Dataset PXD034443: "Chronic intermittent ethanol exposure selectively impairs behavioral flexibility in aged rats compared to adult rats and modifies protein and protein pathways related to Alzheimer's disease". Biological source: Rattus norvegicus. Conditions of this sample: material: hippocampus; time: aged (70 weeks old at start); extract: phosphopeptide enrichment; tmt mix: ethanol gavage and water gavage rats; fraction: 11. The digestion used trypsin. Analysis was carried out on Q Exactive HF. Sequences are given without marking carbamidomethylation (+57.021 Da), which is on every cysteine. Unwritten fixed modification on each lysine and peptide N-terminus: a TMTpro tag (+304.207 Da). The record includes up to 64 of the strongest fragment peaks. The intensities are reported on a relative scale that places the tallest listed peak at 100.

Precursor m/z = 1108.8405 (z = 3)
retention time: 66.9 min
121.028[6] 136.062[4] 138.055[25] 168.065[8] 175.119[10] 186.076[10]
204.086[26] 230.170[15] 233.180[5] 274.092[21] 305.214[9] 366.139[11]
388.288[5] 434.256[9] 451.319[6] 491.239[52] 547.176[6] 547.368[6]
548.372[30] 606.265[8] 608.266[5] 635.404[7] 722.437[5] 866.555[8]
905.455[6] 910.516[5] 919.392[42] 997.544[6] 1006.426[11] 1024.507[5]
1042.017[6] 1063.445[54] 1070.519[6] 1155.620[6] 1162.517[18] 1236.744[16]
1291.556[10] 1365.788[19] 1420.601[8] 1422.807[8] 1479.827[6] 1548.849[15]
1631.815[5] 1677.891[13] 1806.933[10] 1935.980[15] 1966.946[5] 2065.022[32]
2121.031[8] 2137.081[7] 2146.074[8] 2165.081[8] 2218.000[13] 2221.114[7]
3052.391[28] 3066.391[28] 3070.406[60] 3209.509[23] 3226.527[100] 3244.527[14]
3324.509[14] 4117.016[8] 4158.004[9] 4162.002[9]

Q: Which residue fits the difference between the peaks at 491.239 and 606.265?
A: They sit 115.026 apart, and that matches aspartate (D) (residue mass 115.027).

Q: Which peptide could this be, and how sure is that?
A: EKLQEEGGS(ph)EEEEVGSPSEDGMQR, 0.99

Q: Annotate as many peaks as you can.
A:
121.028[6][?] 136.062[4][?] 138.055[25][?] 168.065[8][?] 175.119[10][y1] 186.076[10][?]
204.086[26][?] 230.170[15][?] 233.180[5][?] 274.092[21][?] 305.214[9][tag ion] 366.139[11][?]
388.288[5][?] 434.256[9][b1] 451.319[6][?] 491.239[52][y4] 547.176[6][?] 547.368[6][?]
548.372[30][?] 606.265[8][y5] 608.266[5][?] 635.404[7][?] 722.437[5][?] 866.555[8][b2]
905.455[6][?] 910.516[5][?] 919.392[42][y8] 997.544[6][?] 1006.426[11][y9] 1024.507[5][?]
1042.017[6][?] 1063.445[54][y10] 1070.519[6][?] 1155.620[6][?] 1162.517[18][y11] 1236.744[16][b5]
1291.556[10][y12] 1365.788[19][b6] 1420.601[8][y13] 1422.807[8][b7] 1479.827[6][b8] 1548.849[15][b9-H3PO4]
1631.815[5][?] 1677.891[13][b10-H3PO4] 1806.933[10][b11-H3PO4] 1935.980[15][b12-H3PO4] 1966.946[5][?] 2065.022[32][b13-H3PO4]
2121.031[8][?] 2137.081[7][?] 2146.074[8][?] 2165.081[8][?] 2218.000[13][?] 2221.114[7][b15-H3PO4]
3052.391[28][b23-H3PO4] 3066.391[28][?] 3070.406[60][?] 3209.509[23][?] 3226.527[100][?] 3244.527[14][?]
3324.509[14][prec] 4117.016[8][?] 4158.004[9][?] 4162.002[9][?]

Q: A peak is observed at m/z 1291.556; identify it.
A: Assignment for m/z 1291.556: y12, i.e. the last 12 residues (EVGSPSEDGMQR), charge 1+.

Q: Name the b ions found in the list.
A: b1, b2, b5, b6, b7 and b8.